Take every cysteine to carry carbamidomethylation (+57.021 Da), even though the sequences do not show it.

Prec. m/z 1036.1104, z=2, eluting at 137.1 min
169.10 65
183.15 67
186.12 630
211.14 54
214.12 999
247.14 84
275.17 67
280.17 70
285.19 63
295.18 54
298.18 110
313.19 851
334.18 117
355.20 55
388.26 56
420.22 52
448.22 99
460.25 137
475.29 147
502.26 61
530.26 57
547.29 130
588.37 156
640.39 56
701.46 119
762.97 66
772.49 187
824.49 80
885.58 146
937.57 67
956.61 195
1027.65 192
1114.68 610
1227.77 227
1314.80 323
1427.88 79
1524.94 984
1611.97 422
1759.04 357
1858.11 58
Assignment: NVVFSPLSISAALAILSLGAK (99%)
Modifications: none
Molecular formula: C96H163N23O27
Theoretical neutral mass: 2070.2089 Da
Precursor error: -1.3 ppm
Explained intensity: 94%
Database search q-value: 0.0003
Residues the ladder does not order: N1-V2, G19-K21
Identified fragments: internal PL-28 183.15; a2 186.12; internal PL 211.14; b2 214.12; internal VF 247.14; y3 275.17; internal SPL-18 280.17; a3 285.19; b3-18 295.18; internal SPL 298.18; b3 313.19; internal VFS 334.18; y4 388.26; b4 460.25; y5 475.29; b5-17 530.26; b5 547.29; y6 588.37; y7 701.46; y16^2 762.97; y8 772.49; y9 885.58; y10 956.61; y11 1027.65; y12 1114.68; y13 1227.77; y14 1314.80; y15 1427.88; y16 1524.94; y17 1611.97; y18 1759.04; y19 1858.11

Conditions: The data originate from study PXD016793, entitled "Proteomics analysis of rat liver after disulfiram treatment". The sample was taken from Rattus norvegicus. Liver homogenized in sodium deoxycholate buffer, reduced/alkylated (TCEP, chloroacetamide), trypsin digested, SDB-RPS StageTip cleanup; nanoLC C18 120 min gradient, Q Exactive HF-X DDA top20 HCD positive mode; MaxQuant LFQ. Conditions of this sample: strain: Sprague-Dawley; material: liver; treatment: disulfiram; dose: 100 mg/kg body weight; medium: standard diet; time: 12 weeks. Digestion of the proteins employed trypsin. Fragmentation was carried out by HCD.